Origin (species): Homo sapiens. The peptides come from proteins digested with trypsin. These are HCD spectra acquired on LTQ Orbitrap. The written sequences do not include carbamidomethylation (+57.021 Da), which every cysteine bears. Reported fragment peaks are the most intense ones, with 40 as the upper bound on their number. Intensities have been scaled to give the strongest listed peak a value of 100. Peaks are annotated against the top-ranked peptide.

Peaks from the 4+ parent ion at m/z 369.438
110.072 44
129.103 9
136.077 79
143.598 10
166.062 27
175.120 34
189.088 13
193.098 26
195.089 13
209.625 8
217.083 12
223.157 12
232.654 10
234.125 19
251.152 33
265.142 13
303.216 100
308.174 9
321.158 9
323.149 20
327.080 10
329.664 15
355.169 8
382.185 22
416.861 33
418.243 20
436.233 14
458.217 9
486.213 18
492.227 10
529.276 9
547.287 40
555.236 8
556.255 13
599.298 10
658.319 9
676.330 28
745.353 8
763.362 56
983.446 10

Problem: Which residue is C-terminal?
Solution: Arginine [R].

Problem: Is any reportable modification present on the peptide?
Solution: None.

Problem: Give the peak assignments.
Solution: 175.120: y1 +R, 303.216: y2 +K, 418.243: y3 +D, 209.625: y3^2, 547.287: y4 +E, 676.330: y5 +E, 763.362: y6 +S, 382.185: y6^2, 983.446: y8 +GY, 492.227: y8^2, 556.255: y10^2 +GA, 416.861: y11^3 +H, 143.598: y2-17^2, 529.276: y4-18, 265.142: y4-18^2, 658.319: y5-18, 329.664: y5-18^2, 745.353: y6-18, 189.088: internal SE-28, 195.089: internal HG, 217.083: internal SE, 223.157: internal IH-28, 251.152: internal IH, 308.174: internal IHG, 323.149: internal HGAG, 110.072: imm H, 136.077: imm Y

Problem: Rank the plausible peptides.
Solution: IIHGAGYSEEDKR
Certainty: 0.99

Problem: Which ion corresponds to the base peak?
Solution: It is y2 at m/z 303.216: the last 2 residues (KR), charge 1+.

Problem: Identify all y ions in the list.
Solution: y1, y2, y3, y4, y5, y6, y8, y10 and y11.

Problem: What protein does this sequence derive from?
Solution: Guanine nucleotide-binding protein subunit alpha-11 (GNA11, P29992), residues 61 to 73.

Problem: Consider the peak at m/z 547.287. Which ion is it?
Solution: Assignment for m/z 547.287: y4, i.e. the last 4 residues (EDKR), charge 1+.